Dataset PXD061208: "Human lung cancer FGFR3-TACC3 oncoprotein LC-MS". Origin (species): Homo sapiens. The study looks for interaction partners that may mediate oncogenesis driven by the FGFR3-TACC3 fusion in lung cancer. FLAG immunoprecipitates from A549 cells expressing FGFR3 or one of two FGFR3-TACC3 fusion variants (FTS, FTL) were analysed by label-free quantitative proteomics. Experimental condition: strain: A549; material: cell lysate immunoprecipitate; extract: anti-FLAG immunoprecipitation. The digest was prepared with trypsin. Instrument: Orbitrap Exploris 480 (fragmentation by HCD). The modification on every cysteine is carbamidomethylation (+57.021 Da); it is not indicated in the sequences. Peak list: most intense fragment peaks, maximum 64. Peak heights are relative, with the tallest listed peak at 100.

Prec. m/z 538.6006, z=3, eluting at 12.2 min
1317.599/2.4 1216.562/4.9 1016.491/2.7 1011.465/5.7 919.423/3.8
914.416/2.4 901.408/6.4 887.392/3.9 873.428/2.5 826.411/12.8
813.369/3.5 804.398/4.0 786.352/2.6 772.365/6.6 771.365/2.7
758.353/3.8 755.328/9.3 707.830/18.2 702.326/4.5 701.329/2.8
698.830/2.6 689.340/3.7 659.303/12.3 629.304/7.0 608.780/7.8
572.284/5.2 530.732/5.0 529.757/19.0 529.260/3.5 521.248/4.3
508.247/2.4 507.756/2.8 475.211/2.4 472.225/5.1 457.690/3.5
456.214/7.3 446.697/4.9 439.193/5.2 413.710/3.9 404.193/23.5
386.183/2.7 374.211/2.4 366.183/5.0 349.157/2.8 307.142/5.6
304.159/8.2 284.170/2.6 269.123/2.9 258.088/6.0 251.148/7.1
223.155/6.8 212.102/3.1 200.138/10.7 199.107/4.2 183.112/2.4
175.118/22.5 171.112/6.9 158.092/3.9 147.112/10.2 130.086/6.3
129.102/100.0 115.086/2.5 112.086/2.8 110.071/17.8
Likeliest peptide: AKPTGSGKEEGPAPCK - 99%
Modified residues: only the fixed ones
Theoretical neutral mass: 1612.7879 Da
Error: -4.9 ppm
Matched intensity: 49%
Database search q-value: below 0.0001
From protein: Ribosomal oxygenase 2 (RIOX2, Q8IUF8)
Protein positions: 5-20
Stretches of unproven order: A1-K2, G5-G7, P12-A13
Fragment annotation:
- 129.102: y1-18
- 404.193: y3
- 707.830: y14^2
- 659.303: y13^2
- 200.138: b2
- 147.112: y1
- 608.780: y12^2
- 629.304: y6
- 130.086: y1-17
- 307.142: y2
- 572.284: y5
- 472.225: y14^3
- 1216.562: y12
- 887.392: y8
- 758.353: y7
- 386.183: y3-18
- 698.830: y14-18^2
- 1317.599: y13
- 508.247: y9^2
- 183.112: b2-17